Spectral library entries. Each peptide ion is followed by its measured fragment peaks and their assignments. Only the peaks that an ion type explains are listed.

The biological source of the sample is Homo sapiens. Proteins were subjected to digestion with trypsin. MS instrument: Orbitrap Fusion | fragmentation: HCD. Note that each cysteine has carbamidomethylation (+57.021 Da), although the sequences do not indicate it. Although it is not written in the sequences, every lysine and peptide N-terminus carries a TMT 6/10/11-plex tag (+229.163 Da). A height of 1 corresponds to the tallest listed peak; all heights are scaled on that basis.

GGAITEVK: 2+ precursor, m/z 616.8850
230.170|1.00 "whole tag"
287.192|0.12 "b1"
344.214|0.18 "b2"
376.276|0.70 "y1"
387.255|0.10 "a3"
415.250|0.41 "b3"
475.344|0.39 "y2"
500.340|0.15 "a4"
528.335|0.38 "b4"
604.387|0.18 "y3"
607.878|0.19 "p-H2O^2+"
629.383|0.17 "b5"
705.435|0.44 "y4"
730.432|0.08 "a6"
758.426|0.62 "b6"
818.516|0.19 "y5"
857.495|0.44 "b7"
946.576|0.16 "y7"
Assignment confidence: 99%

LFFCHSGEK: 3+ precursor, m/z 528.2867
102.055|0.43 "imm. E"
110.071|0.80 "imm. H"
133.043|0.51 "imm. C(cam)"
230.170|0.22 "whole tag"
343.254|0.12 "b1"
376.276|0.24 "y1"
487.308|0.30 "y2-H2O"
490.323|0.30 "b2"
505.319|0.12 "y2"
511.260|0.12 "b6^2+"
522.284|0.42 "p-H2O^3+"
562.340|0.65 "y3"
637.392|0.48 "b3"
649.373|1.00 "y4"
769.428|0.23 "a4"
786.433|0.14 "y5"
797.423|0.64 "b4"
Assignment confidence: 99%

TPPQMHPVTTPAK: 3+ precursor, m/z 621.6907
104.053|0.08 "imm. M"
110.071|0.63 "imm. H"
169.134|0.19 "internal PV-CO"
197.129|0.14 "internal PV"
230.170|0.15 "whole tag"
272.687|0.07 "y3^2+"
298.176|0.06 "internal PVT"
331.218|0.18 "b1"
376.276|0.25 "y1"
399.224|0.05 "internal PVTT"
447.312|0.07 "y2"
454.212|0.10 "internal PPQM"
461.245|0.34 "b6^2+"
471.795|0.08 "y7^2+"
509.771|0.09 "b7^2+"
531.320|0.06 "y8-H2O^2+"
544.366|1.00 "y3"
559.305|0.13 "b8^2+"
591.271|0.12 "internal PPQMH"
600.825|0.08 "b9-H2O^2+"
645.414|0.28 "y4"
653.383|0.47 "b4"
746.463|0.57 "y5"
756.429|0.20 "a5"
766.928|0.14 "y12^2+"
784.424|0.80 "b5"
845.531|0.14 "y6"
893.489|0.12 "a6"
921.483|0.30 "b6"
942.583|0.69 "y7"
Assignment confidence: 99%

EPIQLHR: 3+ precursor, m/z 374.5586
110.071|0.16 "imm. H"
156.592|0.04 "y2^2+"
158.092|0.05 "y1-NH3"
175.119|0.38 "y1"
230.170|0.15 "whole tag"
251.150|0.06 "internal LH"
268.649|0.03 "y4-NH3^2+"
294.167|0.02 "y2-H2O"
295.151|0.10 "y2-NH3"
312.178|0.21 "y2"
331.217|0.14 "a1"
359.213|1.00 "b1"
379.208|0.04 "internal QLH"
408.235|0.03 "y3-NH3"
425.262|0.27 "y3"
456.265|0.59 "b2"
535.310|0.05 "y4-H2O"
536.294|0.25 "y4-NH3"
541.355|0.15 "a3"
553.321|0.26 "y4"
569.350|0.23 "b3"
697.408|0.05 "b4"
Assignment confidence: 99%

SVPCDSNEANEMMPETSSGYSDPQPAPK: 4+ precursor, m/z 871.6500
136.076|0.06 "imm. Y"
141.102|0.06 "internal PA-CO"
169.097|0.07 "internal PA"
226.119|0.25 "internal PQ"
227.103|0.09 "internal PE"
230.170|0.06 "whole tag"
237.168|0.08 "y2^2+"
244.093|0.11 "internal NE"
315.130|0.06 "internal NEA"
321.213|0.08 "y4^2+"
328.150|0.09 "internal PET"
376.276|0.07 "y1"
416.271|0.42 "b2"
433.768|0.06 "y6^2+"
473.329|0.92 "y2"
544.366|0.09 "y3"
641.419|1.00 "y4"
673.355|0.08 "b4"
752.452|0.05 "y5-NH3"
788.382|0.16 "b5"
866.531|0.37 "y6"
875.414|0.09 "b6"
895.445|0.08 "y15^2+"
989.458|0.09 "b7"
1068.590|0.05 "y8"
1118.500|0.12 "b8"
1189.537|0.14 "b9"
1432.624|0.06 "b11"
1563.660|0.08 "b12"
1694.705|0.09 "b13"
Assignment confidence: 99%